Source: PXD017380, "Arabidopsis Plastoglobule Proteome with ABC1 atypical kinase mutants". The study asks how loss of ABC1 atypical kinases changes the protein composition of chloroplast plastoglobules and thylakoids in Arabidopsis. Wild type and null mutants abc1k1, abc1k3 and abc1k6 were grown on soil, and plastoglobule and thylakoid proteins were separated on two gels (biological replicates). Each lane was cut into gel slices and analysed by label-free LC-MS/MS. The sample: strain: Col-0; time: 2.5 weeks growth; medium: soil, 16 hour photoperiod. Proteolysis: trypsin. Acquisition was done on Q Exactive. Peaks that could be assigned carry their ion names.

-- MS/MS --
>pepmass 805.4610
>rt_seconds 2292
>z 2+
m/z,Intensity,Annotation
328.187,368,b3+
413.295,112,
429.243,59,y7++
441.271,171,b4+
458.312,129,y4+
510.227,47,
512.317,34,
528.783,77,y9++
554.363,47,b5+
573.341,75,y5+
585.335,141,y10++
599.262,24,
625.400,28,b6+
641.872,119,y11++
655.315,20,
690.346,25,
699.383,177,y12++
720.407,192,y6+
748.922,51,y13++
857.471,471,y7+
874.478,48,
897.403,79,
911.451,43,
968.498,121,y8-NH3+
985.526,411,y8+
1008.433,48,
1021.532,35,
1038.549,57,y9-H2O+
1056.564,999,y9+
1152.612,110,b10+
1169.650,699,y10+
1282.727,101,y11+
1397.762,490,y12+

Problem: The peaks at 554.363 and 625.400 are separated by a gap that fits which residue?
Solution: Observed difference: 71.037. Matching residue: alanine (A). Residue mass: 71.037.

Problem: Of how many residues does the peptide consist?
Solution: 14 amino acid residues.

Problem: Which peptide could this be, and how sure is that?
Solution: LVDILAQHFDIVAR 0.99